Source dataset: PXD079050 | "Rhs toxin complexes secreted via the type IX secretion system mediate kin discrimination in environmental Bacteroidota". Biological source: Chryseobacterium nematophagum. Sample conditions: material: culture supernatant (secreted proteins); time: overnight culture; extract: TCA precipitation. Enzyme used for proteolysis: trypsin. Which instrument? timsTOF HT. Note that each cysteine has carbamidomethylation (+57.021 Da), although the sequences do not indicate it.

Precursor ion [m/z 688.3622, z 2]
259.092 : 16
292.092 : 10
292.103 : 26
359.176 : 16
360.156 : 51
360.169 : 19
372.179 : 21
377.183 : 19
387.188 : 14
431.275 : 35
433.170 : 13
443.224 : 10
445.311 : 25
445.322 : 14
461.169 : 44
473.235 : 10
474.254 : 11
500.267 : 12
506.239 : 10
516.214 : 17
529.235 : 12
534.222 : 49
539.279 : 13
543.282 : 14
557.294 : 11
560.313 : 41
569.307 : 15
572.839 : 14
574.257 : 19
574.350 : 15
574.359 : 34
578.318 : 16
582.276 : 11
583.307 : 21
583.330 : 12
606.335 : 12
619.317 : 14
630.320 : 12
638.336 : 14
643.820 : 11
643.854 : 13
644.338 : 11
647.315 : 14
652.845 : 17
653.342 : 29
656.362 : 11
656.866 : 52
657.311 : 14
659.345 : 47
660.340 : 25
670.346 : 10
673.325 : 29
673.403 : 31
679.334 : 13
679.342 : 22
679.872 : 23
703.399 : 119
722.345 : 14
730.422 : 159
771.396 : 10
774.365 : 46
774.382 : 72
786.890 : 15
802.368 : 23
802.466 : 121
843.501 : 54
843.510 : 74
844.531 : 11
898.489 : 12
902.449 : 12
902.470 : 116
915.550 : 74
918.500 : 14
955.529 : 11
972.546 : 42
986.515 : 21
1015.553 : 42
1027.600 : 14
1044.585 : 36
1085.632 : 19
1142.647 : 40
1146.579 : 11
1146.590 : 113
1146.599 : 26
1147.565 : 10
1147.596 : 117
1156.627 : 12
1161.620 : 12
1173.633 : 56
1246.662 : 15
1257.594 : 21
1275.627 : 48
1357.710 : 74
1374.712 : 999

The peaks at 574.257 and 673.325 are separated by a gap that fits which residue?
Spacing 99.068 -> valine (V), residue mass 99.068.

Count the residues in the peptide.
12 residues in total.

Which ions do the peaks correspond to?
445.311: y4, 574.359: y5 +E, 703.399: y6 +E, 802.466: y7 +V, 915.550: y8 +L, 1044.585: y9 +E, 1173.633: y10 +E, 652.845: y11++ +M, 461.169: b4, 574.257: b5 +L, 673.325: b6 +V, 802.368: b7 +E, 1156.627: y10-NH3, 578.318: y10-H2O++, 644.338: y11-NH3++, 774.365: a7, 679.342: precursor-H2O++

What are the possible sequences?
AMEELVEEGKIK [0.99]